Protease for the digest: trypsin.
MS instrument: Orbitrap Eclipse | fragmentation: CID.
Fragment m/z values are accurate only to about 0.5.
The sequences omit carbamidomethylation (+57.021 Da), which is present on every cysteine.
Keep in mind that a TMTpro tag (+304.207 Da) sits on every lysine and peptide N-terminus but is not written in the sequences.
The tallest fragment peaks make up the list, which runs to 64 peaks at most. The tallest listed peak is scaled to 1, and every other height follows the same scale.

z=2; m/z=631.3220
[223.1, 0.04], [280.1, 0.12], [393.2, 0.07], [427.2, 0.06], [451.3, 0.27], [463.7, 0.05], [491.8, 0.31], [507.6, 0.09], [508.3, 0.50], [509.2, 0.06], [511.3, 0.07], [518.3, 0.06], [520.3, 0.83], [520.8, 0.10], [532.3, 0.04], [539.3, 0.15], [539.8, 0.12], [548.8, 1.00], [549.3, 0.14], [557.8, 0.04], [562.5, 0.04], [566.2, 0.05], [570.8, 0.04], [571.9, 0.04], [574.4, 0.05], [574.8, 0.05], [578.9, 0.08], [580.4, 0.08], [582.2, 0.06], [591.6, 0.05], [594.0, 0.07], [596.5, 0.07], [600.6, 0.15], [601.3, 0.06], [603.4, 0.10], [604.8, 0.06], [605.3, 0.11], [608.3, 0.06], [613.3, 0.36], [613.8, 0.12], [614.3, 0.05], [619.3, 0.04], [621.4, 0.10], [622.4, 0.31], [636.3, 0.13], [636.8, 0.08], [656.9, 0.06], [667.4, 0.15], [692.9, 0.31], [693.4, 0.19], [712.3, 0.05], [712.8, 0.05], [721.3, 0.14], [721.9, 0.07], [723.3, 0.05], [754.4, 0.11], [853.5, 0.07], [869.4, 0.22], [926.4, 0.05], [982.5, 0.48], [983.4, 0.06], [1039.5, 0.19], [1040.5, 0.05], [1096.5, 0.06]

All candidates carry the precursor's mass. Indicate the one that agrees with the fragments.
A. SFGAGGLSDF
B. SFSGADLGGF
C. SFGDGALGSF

Result: B, SFSGADLGGF. Ion types: b and y; matched: 5 for A, 13 for B and 4 for C.

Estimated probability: 0.99
Identified fragments: 223.1 [y2], 280.1 [y3], 393.2 [y4], 508.3 [y5], 509.2 [y5 M+1], 511.3 [a2], 539.3 [b2], 608.3 [b3-H2O], 622.4 [precursor-H2O²⁺], 636.3 [y7], 723.3 [y8], 754.4 [b5], 869.4 [b6], 982.5 [b7], 983.4 [b7 M+1], 1039.5 [b8], 1040.5 [b8 M+1], 1096.5 [b9]